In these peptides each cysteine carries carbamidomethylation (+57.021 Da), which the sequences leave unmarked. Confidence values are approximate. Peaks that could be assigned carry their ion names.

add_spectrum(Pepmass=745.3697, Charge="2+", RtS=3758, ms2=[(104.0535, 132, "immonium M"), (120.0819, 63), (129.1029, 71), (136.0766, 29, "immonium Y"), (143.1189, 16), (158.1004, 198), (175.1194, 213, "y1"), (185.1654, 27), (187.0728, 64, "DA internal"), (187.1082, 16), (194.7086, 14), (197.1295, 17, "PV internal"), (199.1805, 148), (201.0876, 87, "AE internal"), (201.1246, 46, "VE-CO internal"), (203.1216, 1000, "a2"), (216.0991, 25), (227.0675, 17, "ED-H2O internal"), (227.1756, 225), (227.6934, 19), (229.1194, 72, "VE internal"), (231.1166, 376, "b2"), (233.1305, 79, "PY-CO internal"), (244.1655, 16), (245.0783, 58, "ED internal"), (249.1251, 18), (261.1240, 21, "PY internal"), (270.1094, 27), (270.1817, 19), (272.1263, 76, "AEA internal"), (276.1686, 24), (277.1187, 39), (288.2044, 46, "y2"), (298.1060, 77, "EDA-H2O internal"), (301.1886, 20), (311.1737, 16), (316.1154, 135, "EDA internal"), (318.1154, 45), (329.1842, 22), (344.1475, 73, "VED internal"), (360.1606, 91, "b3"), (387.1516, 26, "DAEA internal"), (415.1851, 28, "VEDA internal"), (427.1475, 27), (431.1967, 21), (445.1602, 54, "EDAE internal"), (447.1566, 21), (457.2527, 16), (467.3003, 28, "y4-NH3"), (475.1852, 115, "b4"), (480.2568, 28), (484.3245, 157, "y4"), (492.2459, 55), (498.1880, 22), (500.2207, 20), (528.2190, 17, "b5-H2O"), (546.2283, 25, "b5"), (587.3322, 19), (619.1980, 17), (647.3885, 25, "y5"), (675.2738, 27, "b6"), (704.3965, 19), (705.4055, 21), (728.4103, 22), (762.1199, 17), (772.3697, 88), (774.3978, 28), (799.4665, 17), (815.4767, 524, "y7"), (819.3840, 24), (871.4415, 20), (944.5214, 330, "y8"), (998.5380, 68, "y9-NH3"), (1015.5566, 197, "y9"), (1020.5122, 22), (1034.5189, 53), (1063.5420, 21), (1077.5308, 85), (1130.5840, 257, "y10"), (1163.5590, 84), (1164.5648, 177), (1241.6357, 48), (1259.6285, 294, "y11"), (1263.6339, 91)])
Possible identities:
  MVEDAEAPYPVLR, confident
PTMs: none
Elemental formula: C66H104N16O21S
Precursor mass error: -2.3 ppm
Intensity explained: 69%
Cleavages seen: 9 of 12
Protein match: Corrinoid adenosyltransferase (Pden_2549, A1B542)
Protein positions: 79-91
Species: Paracoccus denitrificans
Measured neutral mass: 1488.725 Da

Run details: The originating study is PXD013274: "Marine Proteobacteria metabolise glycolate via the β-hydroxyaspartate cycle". Organism(s): Paracoccus denitrificans PD1222. The sample: strain: PD1222; material: cells; time: mid-exponential phase; extract: SDS lysate, tryptic peptides (SP3). Digestion protease: trypsin. The spectra were recorded on Q Exactive.